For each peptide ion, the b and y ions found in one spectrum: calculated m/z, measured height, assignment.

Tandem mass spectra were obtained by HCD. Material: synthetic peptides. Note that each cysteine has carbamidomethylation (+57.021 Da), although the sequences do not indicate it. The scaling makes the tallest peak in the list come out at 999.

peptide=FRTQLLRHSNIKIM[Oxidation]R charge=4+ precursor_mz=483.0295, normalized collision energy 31
<peaks>
175.119: 240 (y1)
218.123: 52 (y3^2+)
282.170: 100 (y4^2+)
304.177: 33 (b2)
322.154: 93 (y2)
338.712: 59 (y5^2+)
351.542: 19 (b8^3+)
380.553: 56 (b9^3+)
405.224: 24 (b3)
418.567: 326 (b10^3+)
435.238: 571 (y3)
439.250: 29 (y7^2+)
456.262: 73 (b11^3+)
458.280: 95 (b7^2+)
498.960: 121 (b12^3+)
507.779: 23 (y8^2+)
526.809: 103 (b8^2+)
533.283: 68 (b4)
536.655: 70 (b13^3+)
542.647: 55 (y13^3+)
563.333: 271 (y4)
570.325: 116 (b9^2+)
627.347: 999 (b10^2+)
642.372: 22 (y10^2+)
646.367: 41 (b5)
683.889: 378 (b11^2+)
747.936: 94 (b12^2+)
</peaks>

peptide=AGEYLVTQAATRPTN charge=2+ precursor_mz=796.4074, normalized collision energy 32
<peaks>
129.066: 114 (b2)
133.061: 122 (y1)
234.108: 48 (y2)
258.108: 502 (b3)
331.161: 274 (y3)
421.172: 361 (b4)
429.725: 4 (y8^2+)
487.262: 181 (y4)
534.256: 323 (b5)
588.310: 271 (y5)
633.324: 98 (b6)
659.347: 367 (y6)
730.381: 416 (b14^2+)
730.384: 416 (y7)
734.372: 27 (b7)
858.443: 293 (y8)
862.430: 15 (b8)
933.468: 25 (b9)
959.490: 999 (y9)
1058.559: 563 (y10)
1105.552: 4 (b11)
1171.643: 173 (y11)
1261.654: 128 (b12)
1334.706: 34 (y12)
</peaks>

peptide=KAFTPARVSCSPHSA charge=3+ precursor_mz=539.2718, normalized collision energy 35
<peaks>
177.087: 327 (y2)
200.139: 218 (b2)
314.146: 154 (y3)
347.208: 66 (b3)
386.727: 35 (b7^2+)
411.199: 190 (y4)
448.255: 49 (b4)
498.231: 115 (y5)
536.254: 44 (y10^2+)
584.780: 733 (y11^2+)
603.308: 379 (b11^2+)
635.304: 451 (y12^2+)
708.838: 791 (y13^2+)
720.364: 120 (b13^2+)
744.357: 999 (y14^2+)
1168.553: 110 (y11)
</peaks>

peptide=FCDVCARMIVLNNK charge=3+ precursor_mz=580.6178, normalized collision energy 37
<peaks>
147.113: 999 (y1)
261.156: 472 (y2)
294.179: 65 (y5^2+)
308.106: 209 (b2)
375.199: 279 (y3)
423.133: 123 (b3)
488.283: 181 (y4)
587.351: 118 (y5)
609.826: 99 (y10^2+)
659.360: 160 (y11^2+)
716.874: 203 (y12^2+)
796.889: 77 (y13^2+)
1040.411: 40 (b8)
</peaks>

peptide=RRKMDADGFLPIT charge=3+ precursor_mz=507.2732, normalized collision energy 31
<peaks>
120.066: 136 (y1)
233.150: 7 (y2)
330.202: 75 (y3)
344.190: 30 (b5^2+)
437.222: 93 (b7^2+)
465.732: 24 (b8^2+)
539.267: 353 (b9^2+)
595.809: 999 (b10^2+)
644.335: 162 (b11^2+)
687.372: 65 (b5)
700.877: 121 (b12^2+)
1077.526: 4 (b9)
</peaks>

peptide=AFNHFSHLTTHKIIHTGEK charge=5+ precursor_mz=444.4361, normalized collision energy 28
<peaks>
147.113: 871 (y1)
217.616: 230 (y4^2+)
219.113: 441 (b2)
286.145: 169 (y5^2+)
333.177: 481 (y3)
399.229: 216 (y7^2+)
421.191: 182 (b7^2+)
422.238: 240 (y11^3+)
434.225: 999 (y4)
459.933: 623 (y12^3+)
463.277: 545 (y8^2+)
474.574: 281 (b12^3+)
477.733: 161 (b8^2+)
505.619: 285 (y13^3+)
531.806: 375 (y9^2+)
534.630: 208 (y14^3+)
571.283: 711 (y5)
582.330: 315 (y10^2+)
583.653: 603 (y15^3+)
629.339: 425 (y16^3+)
632.854: 814 (y11^2+)
667.354: 195 (y17^3+)
684.367: 633 (y6)
689.396: 439 (y12^2+)
797.452: 444 (y7)
</peaks>

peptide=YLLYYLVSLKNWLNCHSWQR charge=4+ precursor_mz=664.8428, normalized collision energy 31
<peaks>
175.119: 49 (y1)
277.155: 999 (b2)
390.239: 115 (b3)
494.214: 58 (y7^2+)
550.756: 74 (y8^2+)
553.302: 90 (b4)
576.289: 143 (y4)
609.974: 82 (y14^3+)
647.669: 133 (y15^3+)
700.817: 118 (y10^2+)
702.023: 397 (y16^3+)
713.348: 64 (y5)
756.377: 546 (y17^3+)
764.865: 200 (y11^2+)
794.072: 607 (y18^3+)
821.407: 115 (y12^2+)
831.767: 63 (y19^3+)
864.923: 545 (y13^2+)
914.457: 437 (y14^2+)
970.999: 299 (y15^2+)
987.421: 154 (y7)
1052.531: 375 (y16^2+)
1134.063: 73 (y17^2+)
1400.628: 56 (y10)
</peaks>

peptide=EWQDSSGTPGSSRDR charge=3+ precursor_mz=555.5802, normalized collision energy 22
<peaks>
175.119: 26 (y1)
316.129: 47 (b2)
387.696: 170 (y7^2+)
438.220: 38 (y8^2+)
444.188: 22 (b3)
466.731: 250 (y9^2+)
510.247: 459 (y10^2+)
553.763: 673 (y11^2+)
611.276: 999 (y12^2+)
675.306: 711 (y13^2+)
768.345: 52 (y14^2+)
</peaks>

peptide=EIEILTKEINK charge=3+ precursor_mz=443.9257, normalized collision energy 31
<peaks>
147.113: 667 (y1)
243.134: 373 (b2)
261.156: 295 (y2)
316.192: 113 (y5^2+)
366.716: 478 (y6^2+)
374.240: 67 (y3)
423.258: 818 (y7^2+)
479.800: 212 (y8^2+)
503.282: 413 (y4)
535.311: 501 (b9^2+)
544.322: 276 (y9^2+)
631.377: 444 (y5)
732.425: 999 (y6)
845.509: 518 (y7)
</peaks>

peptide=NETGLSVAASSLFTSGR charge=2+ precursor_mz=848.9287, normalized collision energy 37
<peaks>
175.119: 142 (y1)
232.140: 71 (y2)
244.093: 477 (b2)
319.172: 95 (y3)
345.140: 89 (b3)
402.162: 107 (b4)
420.220: 133 (y4)
515.246: 52 (b5)
567.289: 134 (y5)
602.278: 25 (b6)
680.373: 86 (y6)
767.405: 173 (y7)
854.437: 375 (y8)
925.474: 474 (y9)
996.511: 999 (y10)
1095.579: 377 (y11)
1182.611: 724 (y12)
1295.695: 112 (y13)
1352.717: 257 (y14)
1453.765: 129 (y15)
</peaks>

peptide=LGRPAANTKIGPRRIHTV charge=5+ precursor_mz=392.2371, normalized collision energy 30
<peaks>
110.071: 89 (imm H)
118.086: 102 (y1)
171.113: 37 (b2)
219.134: 46 (y2)
426.598: 74 (y11^3+)
439.770: 34 (y7^2+)
455.267: 34 (b9^2+)
464.613: 30 (y12^3+)
468.280: 264 (y8^2+)
511.971: 30 (y14^3+)
524.822: 999 (y9^2+)
544.322: 94 (y15^3+)
566.341: 27 (b6)
580.348: 69 (b16^3+)
588.870: 410 (y10^2+)
639.394: 379 (y11^2+)
680.384: 39 (b7)
696.415: 157 (y12^2+)
731.934: 45 (y13^2+)
767.452: 60 (y14^2+)
</peaks>

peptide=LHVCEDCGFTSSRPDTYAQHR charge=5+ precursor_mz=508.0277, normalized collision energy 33
<peaks>
175.119: 224 (y1)
251.150: 423 (b2)
256.140: 45 (y4^2+)
312.178: 119 (y2)
320.150: 53 (b5^2+)
337.672: 38 (y5^2+)
350.219: 348 (b3)
377.663: 59 (b6^2+)
388.196: 45 (y6^2+)
439.881: 134 (y11^3+)
440.236: 202 (y3)
473.564: 182 (y12^3+)
494.236: 72 (y8^2+)
510.249: 248 (b4)
511.274: 327 (y4)
522.587: 25 (y13^3+)
572.286: 37 (y9^2+)
615.802: 271 (y10^2+)
639.292: 173 (b5)
659.318: 858 (y11^2+)
674.337: 88 (y5)
709.842: 999 (y12^2+)
754.319: 195 (b6)
775.385: 110 (y6)
783.376: 81 (y13^2+)
811.887: 178 (y14^2+)
971.371: 42 (b8)
987.464: 81 (y8)
</peaks>